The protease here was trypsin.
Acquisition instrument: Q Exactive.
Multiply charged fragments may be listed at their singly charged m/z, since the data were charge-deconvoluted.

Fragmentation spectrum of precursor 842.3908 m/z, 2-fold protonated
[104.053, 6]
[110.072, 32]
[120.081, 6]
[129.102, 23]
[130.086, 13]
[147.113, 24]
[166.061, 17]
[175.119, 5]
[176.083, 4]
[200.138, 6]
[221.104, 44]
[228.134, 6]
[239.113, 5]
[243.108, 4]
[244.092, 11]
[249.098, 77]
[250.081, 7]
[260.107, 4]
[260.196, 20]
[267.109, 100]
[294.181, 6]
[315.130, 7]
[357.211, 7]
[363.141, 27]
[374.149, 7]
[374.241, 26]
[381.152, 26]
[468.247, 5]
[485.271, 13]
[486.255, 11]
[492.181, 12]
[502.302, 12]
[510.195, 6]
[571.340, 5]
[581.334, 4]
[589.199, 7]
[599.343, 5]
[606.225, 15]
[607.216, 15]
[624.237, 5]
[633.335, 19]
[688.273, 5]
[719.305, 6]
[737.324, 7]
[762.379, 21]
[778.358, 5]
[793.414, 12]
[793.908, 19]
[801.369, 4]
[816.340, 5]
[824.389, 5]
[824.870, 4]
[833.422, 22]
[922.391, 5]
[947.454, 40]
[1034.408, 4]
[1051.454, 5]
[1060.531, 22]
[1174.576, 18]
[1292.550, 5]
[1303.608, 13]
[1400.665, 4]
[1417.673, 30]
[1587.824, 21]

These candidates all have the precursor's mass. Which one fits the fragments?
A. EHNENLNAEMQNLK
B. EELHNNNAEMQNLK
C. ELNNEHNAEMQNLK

(A)
Matched fragment ions of the b and y series: 19 for A, 11 for B and 11 for C.

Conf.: high, 99%
Ion assignments: {"M immonium": 104.053, "H immonium": 110.072, "y1-H2O": 129.102, "y1-NH3": 130.086, "y1": 147.113, "int. NL-CO": 200.138, "int. NL": 228.134, "a2": 239.113, "int. QN": 243.108, "int. NE": 244.092, "b2-H2O": 249.098, "int. MQ": 260.107, "y2": 260.196, "b2": 267.109, "int. NAE": 315.130, "y3-NH3": 357.211, "b3-H2O": 363.141, "int. MQN": 374.149, "y3": 374.241, "b3": 381.152, "y4-NH3": 485.271, "b4-H2O": 492.181, "y4": 502.302, "b4": 510.195, "b5-H2O": 606.225, "b5-NH3": 607.216, "b5": 624.237, "y5": 633.335, "b6-H2O": 719.305, "b6": 737.324, "y6": 762.379, "y7": 833.422, "b8": 922.391, "y8": 947.454, "b9-NH3": 1034.408, "b9": 1051.454, "y9": 1060.531, "y10": 1174.576, "b11-H2O": 1292.550, "y11": 1303.608, "y12-NH3": 1400.665, "y12": 1417.673}